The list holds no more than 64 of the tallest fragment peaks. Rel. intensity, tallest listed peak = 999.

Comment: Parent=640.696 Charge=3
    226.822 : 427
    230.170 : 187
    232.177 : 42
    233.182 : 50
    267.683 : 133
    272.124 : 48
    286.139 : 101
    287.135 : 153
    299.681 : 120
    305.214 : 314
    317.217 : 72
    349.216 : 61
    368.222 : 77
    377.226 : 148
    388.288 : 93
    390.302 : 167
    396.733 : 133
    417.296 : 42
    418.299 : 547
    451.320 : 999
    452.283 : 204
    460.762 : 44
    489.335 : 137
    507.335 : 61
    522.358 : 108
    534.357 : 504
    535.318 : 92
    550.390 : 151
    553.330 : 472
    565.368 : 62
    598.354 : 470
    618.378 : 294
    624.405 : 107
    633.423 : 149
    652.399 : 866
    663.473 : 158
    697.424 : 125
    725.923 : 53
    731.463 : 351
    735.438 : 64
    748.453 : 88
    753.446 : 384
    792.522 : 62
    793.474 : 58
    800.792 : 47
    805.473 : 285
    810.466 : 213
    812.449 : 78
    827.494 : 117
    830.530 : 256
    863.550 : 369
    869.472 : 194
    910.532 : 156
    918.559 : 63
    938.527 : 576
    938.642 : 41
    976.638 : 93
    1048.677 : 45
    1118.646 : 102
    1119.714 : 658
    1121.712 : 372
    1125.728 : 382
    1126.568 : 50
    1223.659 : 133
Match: (+304.21)-FTVTGQLGDVM(+15.99)K(+304.21) [0.99]
Modifications: a TMTpro tag on the N-terminus, oxidation on M11 and a TMTpro tag on K12 | Calculated mass: 1919.0683 Da | Intensity explained: 55% | Backbone bonds with an ion: 11 of 11 | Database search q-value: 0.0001 | Protein: Lon protease (lon, Q6MH16) | Location: 653-664 | Species: Bdellovibrio bacteriovorus | Observed mass: 1919.066 Da | Order not fixed by the main ion series: none
Labelled peaks: 267.683 y2-64^2+; 272.124 GDV internal; 286.139 LGD internal; 287.135 TGQ internal; 299.681 y2^2+; 305.214 tag ion; 317.217 y3-64^2+; 349.216 y3^2+; 451.320 y1; 452.283 b1; 534.357 y2-64; 535.318 b2-18; 553.330 b2; 598.354 y2; 624.405 a3; 633.423 y3-64; 652.399 b3; 697.424 y3; 735.438 b4-18; 748.453 y4-64; 753.446 b4; 805.473 y5-64; 810.466 b5; 812.449 y4; 869.472 y5; 910.532 a6; 918.559 y6-64; 938.527 b6; 1223.659 b9

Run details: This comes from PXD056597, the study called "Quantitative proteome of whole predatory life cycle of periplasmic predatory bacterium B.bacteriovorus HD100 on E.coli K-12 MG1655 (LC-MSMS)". Organism: Bdellovibrio bacteriovorus HD100. Recorded for this sample: strain: HD100 and K-12 MG1655; material: cell pellet; genotype: wild type; medium: Ca/HEPES buffer. Proteolysis was carried out with trypsin. Which instrument? Orbitrap Fusion Lumos.